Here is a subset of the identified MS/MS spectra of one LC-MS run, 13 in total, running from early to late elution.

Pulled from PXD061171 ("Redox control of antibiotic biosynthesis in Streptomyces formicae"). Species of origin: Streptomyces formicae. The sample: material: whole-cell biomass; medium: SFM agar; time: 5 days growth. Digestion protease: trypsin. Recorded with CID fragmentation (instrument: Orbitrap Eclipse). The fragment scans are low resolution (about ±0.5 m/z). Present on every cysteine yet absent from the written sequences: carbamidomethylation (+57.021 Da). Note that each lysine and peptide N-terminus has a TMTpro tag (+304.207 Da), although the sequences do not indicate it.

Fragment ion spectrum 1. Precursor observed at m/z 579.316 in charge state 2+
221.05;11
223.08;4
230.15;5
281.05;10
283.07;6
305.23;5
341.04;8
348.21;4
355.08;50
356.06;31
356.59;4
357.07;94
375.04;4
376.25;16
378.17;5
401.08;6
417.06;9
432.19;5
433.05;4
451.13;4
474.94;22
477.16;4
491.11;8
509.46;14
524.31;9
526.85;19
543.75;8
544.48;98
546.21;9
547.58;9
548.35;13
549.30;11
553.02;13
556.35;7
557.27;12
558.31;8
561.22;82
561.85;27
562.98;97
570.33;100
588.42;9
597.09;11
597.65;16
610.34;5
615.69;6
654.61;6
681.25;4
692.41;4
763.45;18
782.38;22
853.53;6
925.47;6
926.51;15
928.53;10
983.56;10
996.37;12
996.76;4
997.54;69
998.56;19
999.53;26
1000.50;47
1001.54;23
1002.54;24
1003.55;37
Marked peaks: 348.21 is a1 | 376.25 is b1 | 378.17 is y3-NH3 | 548.35 is b3 | 570.33 is precursor-H2O(2+) | 610.34 is y6 | 681.25 is y7 | 692.41 is b5 | 763.45 is b6 | 782.38 is y8 | 926.51 is b7 | 983.56 is b8
Best candidate: ATASGAYGR [90%]
Monoisotopic mass: 1156.6161 Da
Explained intensity: 17%
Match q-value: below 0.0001

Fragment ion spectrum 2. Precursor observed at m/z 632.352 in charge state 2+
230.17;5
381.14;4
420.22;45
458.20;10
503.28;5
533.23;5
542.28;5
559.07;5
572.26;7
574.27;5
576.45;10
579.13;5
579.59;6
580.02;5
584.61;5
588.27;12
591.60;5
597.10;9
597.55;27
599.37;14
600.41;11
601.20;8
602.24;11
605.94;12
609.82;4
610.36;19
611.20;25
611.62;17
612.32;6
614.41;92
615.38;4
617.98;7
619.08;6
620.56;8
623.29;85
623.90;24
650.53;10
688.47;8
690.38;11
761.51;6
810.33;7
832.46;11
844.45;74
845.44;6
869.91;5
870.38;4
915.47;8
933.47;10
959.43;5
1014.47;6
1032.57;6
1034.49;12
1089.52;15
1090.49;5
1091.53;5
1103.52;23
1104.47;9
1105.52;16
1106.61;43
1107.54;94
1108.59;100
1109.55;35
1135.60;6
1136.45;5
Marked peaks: 420.22 is b1 | 503.28 is y5 | 574.27 is y6 | 576.45 is b3 | 623.29 is precursor-H2O(2+) | 688.47 is y7 | 690.38 is b4 | 761.51 is b5 | 832.46 is b6 | 844.45 is y9 | 845.44 is y9 isotope | 915.47 is b7-H2O | 933.47 is b7 | 1014.47 is b8-H2O | 1032.57 is b8 | 1089.52 is b9 | 1090.49 is b9 isotope
Best candidate: DGVNAATVGR [99%]
Monoisotopic mass: 1262.6904 Da
Explained intensity: 29%
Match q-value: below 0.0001

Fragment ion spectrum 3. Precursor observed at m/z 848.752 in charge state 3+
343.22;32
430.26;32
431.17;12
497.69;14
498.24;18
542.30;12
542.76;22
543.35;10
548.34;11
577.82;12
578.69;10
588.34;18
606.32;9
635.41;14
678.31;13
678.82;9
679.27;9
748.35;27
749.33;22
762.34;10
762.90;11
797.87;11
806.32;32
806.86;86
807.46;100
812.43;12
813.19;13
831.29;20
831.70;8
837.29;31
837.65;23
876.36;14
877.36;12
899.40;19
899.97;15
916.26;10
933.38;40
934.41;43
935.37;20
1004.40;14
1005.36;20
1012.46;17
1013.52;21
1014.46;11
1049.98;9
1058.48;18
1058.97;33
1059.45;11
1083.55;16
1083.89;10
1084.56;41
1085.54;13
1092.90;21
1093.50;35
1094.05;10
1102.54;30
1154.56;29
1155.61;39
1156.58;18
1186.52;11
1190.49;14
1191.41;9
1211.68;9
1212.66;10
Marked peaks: 343.22 is y3 | 430.26 is y4 | 431.17 is y4 isotope | 548.34 is b3 | 588.34 is y6 | 678.31 is b12(2+) | 748.35 is y7 | 806.86 is b15(2+) | 812.43 is b5 | 876.36 is y9 | 933.38 is y10 | 1004.40 is y11 | 1058.48 is b21(2+) | 1083.55 is b8 | 1154.56 is b9 | 1211.68 is b10
Best candidate: SGVTYTVAAGGSGQAGGACGTSPAR [99%]
Monoisotopic mass: 2543.2359 Da
Explained intensity: 29%
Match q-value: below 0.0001

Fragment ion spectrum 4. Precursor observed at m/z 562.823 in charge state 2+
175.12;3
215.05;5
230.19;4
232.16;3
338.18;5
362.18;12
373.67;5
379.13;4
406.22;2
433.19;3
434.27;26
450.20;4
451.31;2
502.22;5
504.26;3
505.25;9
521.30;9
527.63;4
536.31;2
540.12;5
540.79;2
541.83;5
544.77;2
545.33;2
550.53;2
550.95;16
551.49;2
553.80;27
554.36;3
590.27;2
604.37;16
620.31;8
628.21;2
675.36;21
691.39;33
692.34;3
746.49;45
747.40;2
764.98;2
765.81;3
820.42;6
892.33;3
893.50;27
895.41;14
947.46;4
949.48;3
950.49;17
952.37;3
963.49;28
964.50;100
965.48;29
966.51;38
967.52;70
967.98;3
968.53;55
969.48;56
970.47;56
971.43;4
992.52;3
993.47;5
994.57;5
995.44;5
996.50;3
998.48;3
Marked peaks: 175.12 is y1 | 215.05 is y2-NH3 | 232.16 is y2 | 362.18 is y3-NH3 | 379.13 is y3 | 406.22 is a1 | 433.19 is y4-NH3 | 434.27 is b1 | 450.20 is y4 | 504.26 is y5-NH3 | 505.25 is b2 | 521.30 is y5 | 553.80 is precursor-H2O(2+) | 604.37 is b3 | 620.31 is y6 | 675.36 is b4 | 691.39 is y7 | 692.34 is y7 isotope | 746.49 is b5 | 747.40 is b5 isotope | 893.50 is b6 | 950.49 is b7
Best candidate: EAVAAFGR [99%]
Monoisotopic mass: 1123.6310 Da
Explained intensity: 33%
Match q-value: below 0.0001

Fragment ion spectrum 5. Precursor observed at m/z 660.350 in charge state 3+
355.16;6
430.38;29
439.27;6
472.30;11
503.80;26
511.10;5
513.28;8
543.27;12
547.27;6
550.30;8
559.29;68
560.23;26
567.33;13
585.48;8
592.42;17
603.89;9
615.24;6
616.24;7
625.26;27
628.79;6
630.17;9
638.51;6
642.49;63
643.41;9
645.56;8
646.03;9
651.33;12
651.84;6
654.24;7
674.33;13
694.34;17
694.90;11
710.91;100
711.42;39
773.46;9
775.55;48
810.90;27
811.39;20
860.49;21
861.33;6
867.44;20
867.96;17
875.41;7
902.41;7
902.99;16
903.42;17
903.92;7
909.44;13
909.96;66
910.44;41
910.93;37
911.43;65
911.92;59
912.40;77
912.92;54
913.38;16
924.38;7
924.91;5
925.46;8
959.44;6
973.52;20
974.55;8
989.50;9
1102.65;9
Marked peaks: 430.38 is y4 | 439.27 is b5(2+) | 503.80 is b6(2+) | 559.29 is y5 | 560.23 is y5 isotope | 592.42 is b3 | 603.89 is b8(2+) | 616.24 is y11(2+) | 674.33 is y6 | 694.34 is y12(2+) | 710.91 is b10(2+) | 773.46 is y7 | 775.55 is b11(2+) | 810.90 is b12(2+) | 860.49 is y8 | 861.33 is y8 isotope | 867.44 is b13(2+) | 903.42 is b14(2+) | 973.52 is y9 | 974.55 is y9 isotope | 989.50 is b6-NH3 | 1102.65 is y10
Best candidate: TGEREELSVDEAIAR [99%]
Monoisotopic mass: 1978.0292 Da
Explained intensity: 38%
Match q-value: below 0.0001

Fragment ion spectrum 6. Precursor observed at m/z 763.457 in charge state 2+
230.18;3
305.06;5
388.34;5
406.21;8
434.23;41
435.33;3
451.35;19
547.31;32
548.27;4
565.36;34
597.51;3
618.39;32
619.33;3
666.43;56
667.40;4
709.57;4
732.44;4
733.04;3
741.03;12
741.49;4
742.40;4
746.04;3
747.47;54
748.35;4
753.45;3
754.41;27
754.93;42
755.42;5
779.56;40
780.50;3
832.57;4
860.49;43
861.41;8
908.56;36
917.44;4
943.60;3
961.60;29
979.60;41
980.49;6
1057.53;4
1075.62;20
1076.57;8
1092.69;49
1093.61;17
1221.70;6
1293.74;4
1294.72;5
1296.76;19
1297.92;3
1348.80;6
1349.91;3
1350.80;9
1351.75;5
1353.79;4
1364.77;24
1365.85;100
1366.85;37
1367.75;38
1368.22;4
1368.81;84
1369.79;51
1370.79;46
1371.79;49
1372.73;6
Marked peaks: 406.21 is a1 | 434.23 is b1 | 435.33 is b1 isotope | 451.35 is y1 | 565.36 is y2 | 618.39 is b3 | 619.33 is b3 isotope | 666.43 is y3 | 667.40 is y3 isotope | 747.47 is b4 | 748.35 is b4 isotope | 754.93 is precursor-H2O(2+) | 779.56 is y4 | 780.50 is y4 isotope | 832.57 is a5 | 860.49 is b5 | 861.41 is b5 isotope | 908.56 is y5 | 943.60 is b6-H2O | 961.60 is b6 | 979.60 is y6 | 980.49 is y6 isotope | 1057.53 is b7-H2O | 1075.62 is b7 | 1076.57 is b7 isotope | 1092.69 is y7 | 1093.61 is y7 isotope
Best candidate: ELAEITNK [99%]
Monoisotopic mass: 1524.9009 Da
Explained intensity: 50%
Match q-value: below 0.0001

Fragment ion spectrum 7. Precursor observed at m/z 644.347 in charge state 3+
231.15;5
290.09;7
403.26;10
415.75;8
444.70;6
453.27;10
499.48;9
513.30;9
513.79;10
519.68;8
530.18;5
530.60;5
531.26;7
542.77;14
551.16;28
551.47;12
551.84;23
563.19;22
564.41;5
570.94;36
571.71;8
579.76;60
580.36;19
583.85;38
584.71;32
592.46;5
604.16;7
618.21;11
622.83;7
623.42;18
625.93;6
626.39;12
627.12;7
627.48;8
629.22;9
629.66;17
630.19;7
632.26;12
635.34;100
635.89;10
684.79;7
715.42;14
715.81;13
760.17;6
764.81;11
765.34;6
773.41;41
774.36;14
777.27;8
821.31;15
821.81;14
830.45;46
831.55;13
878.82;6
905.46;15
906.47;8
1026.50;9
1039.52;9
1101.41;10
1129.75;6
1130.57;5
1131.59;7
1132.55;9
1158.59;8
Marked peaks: 290.09 is y2 | 403.26 is y3 | 453.27 is y7(2+) | 513.79 is b7(2+) | 551.16 is y9(2+) | 563.19 is b2 | 570.94 is y10-H2O(2+) | 579.76 is y10(2+) | 632.26 is a3 or y5-NH3 | 684.79 is y12(2+) | 715.42 is b10(2+) | 764.81 is b11(2+) | 773.41 is b4 | 774.36 is b4 isotope | 777.27 is y6 | 821.31 is b12(2+) | 830.45 is b5 | 831.55 is b5 isotope | 905.46 is y7 | 906.47 is y7 isotope | 1026.50 is b7 | 1101.41 is y9 | 1158.59 is y10
Best candidate: EEPLGPVQQM(ox)VLDR [99%]
Monoisotopic mass: 1930.0155 Da
Explained intensity: 44%
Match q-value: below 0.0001

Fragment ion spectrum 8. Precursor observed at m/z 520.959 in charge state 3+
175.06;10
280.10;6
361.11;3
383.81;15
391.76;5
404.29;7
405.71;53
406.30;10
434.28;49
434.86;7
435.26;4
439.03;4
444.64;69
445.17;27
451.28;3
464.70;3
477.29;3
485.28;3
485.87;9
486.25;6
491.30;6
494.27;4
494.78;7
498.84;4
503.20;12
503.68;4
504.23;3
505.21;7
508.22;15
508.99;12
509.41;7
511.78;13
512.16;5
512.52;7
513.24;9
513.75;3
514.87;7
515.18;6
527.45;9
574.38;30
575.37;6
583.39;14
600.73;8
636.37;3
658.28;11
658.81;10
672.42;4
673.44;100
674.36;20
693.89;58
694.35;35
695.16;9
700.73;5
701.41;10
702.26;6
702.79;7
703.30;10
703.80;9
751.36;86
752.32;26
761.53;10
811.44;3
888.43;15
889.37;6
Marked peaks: 175.06 is y1 | 361.11 is y3 | 404.29 is b1 | 405.71 is b5(2+) | 434.28 is b6(2+) | 444.64 is y7(2+) | 494.27 is y8(2+) | 503.20 is b2 | 508.22 is y4 | 527.45 is b7(2+) | 574.38 is b3 | 575.37 is b3 isotope | 600.73 is b8(2+) | 636.37 is b9(2+) | 673.44 is b4 | 674.36 is b4 isotope | 693.89 is b10(2+) | 694.35 is y5 | 695.16 is y5 isotope | 751.36 is y6 | 752.32 is y6 isotope | 888.43 is y7 | 889.37 is y7 isotope
Best candidate: VVAVHGWFADR [99%]
Monoisotopic mass: 1559.8533 Da
Explained intensity: 68%
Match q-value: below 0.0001

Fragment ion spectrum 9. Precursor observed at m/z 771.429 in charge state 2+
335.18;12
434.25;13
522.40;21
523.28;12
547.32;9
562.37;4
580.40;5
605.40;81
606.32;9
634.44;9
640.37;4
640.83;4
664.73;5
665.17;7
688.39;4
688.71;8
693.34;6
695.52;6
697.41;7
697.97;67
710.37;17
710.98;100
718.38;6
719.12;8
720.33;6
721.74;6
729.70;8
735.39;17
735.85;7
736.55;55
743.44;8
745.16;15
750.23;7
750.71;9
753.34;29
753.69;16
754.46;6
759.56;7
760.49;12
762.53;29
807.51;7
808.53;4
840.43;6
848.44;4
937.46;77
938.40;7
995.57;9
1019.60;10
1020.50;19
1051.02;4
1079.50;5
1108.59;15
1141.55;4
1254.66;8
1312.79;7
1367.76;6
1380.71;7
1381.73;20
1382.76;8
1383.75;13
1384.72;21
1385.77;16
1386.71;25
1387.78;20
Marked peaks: 434.25 is b1 | 547.32 is b2 | 605.40 is y5 | 634.44 is b3 | 718.38 is b4-NH3 | 735.39 is b4 | 762.53 is precursor-H2O(2+) | 807.51 is y7 | 808.53 is y7 isotope | 937.46 is b6 | 938.40 is b6 isotope | 995.57 is y9 | 1108.59 is y10 | 1141.55 is b8 | 1254.66 is b9 | 1367.76 is b10
Best candidate: ELSTSDGFILR [99%]
Monoisotopic mass: 1540.8422 Da
Explained intensity: 31%
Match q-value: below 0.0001

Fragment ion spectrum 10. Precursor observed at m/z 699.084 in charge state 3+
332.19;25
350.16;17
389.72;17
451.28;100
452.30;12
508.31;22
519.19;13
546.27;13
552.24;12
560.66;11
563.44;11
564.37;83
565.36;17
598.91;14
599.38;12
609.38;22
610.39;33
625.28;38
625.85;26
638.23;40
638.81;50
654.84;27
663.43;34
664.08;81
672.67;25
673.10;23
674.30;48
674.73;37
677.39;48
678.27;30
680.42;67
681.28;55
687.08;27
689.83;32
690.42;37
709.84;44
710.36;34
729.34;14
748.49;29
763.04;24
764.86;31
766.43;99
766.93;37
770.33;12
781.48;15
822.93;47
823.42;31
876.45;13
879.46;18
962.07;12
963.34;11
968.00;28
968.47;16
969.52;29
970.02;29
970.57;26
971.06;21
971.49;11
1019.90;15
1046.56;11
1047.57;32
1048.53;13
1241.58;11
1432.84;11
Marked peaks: 332.19 is b3(2+) | 389.72 is b4(2+) | 451.28 is y1 | 452.30 is y1 isotope | 546.27 is y2-H2O | 552.24 is b7-NH3(2+) or b7-H2O(2+) | 560.66 is b7(2+) | 564.37 is y2 | 565.36 is y2 isotope | 610.39 is b8(2+) | 663.43 is b3 | 674.30 is b9(2+) | 677.39 is y3 | 709.84 is b10(2+) | 748.49 is y4 | 766.43 is b11(2+) | 822.93 is b12(2+) | 876.45 is y5 | 1432.84 is y10
Best candidate: SRDDLQTVQALLK [99%]
Monoisotopic mass: 2094.2294 Da
Explained intensity: 37%
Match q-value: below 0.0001

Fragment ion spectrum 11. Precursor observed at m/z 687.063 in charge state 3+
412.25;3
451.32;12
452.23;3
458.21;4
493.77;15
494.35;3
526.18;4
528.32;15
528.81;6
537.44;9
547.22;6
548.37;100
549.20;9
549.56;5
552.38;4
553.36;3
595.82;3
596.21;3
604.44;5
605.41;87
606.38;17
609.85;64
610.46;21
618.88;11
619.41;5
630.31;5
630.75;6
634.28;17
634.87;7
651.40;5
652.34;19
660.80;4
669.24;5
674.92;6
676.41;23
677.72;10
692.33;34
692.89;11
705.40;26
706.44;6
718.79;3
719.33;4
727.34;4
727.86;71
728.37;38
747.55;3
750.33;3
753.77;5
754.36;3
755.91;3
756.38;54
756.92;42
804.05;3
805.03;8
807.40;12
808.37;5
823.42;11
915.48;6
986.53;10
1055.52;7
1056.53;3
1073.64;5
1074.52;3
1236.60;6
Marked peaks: 412.25 is y5(2+) | 451.32 is y1 | 452.23 is y1 isotope | 493.77 is b7(2+) or y6(2+) | 528.32 is b8-H2O(2+) or y7-H2O(2+) | 537.44 is y7(2+) or b8(2+) | 548.37 is y2 | 549.20 is y2 isotope | 605.41 is y3 | 606.38 is y3 isotope | 609.85 is b9-H2O(2+) | 618.88 is b9(2+) | 676.41 is y4 | 677.72 is y10(2+) | 692.33 is b10(2+) | 705.40 is b4 | 706.44 is b4 isotope | 727.86 is b11(2+) | 756.38 is b12(2+) | 823.42 is y5 | 915.48 is b6 | 986.53 is y6 or b7 | 1236.60 is b9
Best candidate: ETGLPLASYFAGPK [99%]
Monoisotopic mass: 2058.1647 Da
Explained intensity: 66%
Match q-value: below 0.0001

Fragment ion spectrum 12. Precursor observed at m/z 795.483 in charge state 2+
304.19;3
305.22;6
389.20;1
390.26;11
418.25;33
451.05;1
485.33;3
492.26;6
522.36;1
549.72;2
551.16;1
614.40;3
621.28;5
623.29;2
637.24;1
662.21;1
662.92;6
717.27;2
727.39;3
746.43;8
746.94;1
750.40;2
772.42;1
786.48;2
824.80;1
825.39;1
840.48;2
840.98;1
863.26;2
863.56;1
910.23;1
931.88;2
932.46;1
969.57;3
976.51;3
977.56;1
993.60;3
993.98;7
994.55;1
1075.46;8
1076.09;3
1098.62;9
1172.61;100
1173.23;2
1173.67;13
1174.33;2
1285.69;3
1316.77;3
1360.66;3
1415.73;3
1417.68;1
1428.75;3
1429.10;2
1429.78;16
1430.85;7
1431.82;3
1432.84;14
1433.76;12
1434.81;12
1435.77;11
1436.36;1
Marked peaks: 390.26 is a1 | 418.25 is b1 | 492.26 is y4 | 614.40 is b3 | 621.28 is y5 | 727.39 is b4 | 786.48 is precursor-H2O(2+) | 840.48 is b5 | 969.57 is b6 | 976.51 is y8 | 977.56 is y8 isotope | 1075.46 is y9 | 1098.62 is b7 | 1172.61 is y10 | 1316.77 is b9 | 1415.73 is b10
Best candidate: LPVLLEEFAVR [99%]
Monoisotopic mass: 1588.9513 Da
Explained intensity: 53%
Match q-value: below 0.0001

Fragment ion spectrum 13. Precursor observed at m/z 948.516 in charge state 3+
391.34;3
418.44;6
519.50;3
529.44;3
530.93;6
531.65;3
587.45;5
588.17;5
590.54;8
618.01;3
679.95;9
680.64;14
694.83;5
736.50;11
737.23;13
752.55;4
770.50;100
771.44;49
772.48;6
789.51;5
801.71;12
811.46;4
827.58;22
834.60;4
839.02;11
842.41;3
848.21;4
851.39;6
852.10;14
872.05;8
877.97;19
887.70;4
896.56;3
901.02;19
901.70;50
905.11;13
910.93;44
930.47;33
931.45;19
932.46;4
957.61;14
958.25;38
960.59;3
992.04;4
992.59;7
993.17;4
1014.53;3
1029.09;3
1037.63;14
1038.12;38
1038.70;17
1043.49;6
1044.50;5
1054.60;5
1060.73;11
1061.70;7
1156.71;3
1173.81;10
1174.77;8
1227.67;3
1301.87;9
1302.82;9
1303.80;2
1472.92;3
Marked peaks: 391.34 is y3 | 418.44 is b1 | 519.50 is b2 | 590.54 is b3 | 679.95 is b10(2+) | 736.50 is b11(2+) | 770.50 is y7 | 771.44 is y7 isotope | 834.60 is b5 | 901.02 is b14(2+) | 930.47 is y8 | 931.45 is y8 isotope | 957.61 is b15(2+) | 1037.63 is b16(2+) | 1043.49 is y9 | 1044.50 is y9 isotope | 1060.73 is b7 | 1061.70 is b7 isotope | 1173.81 is b8 | 1174.77 is b8 isotope | 1301.87 is b9 | 1302.82 is b9 isotope
Best candidate: ITAPFLLLQGLDDVICPPGQSER [99%]
Monoisotopic mass: 2842.5224 Da
Explained intensity: 46%
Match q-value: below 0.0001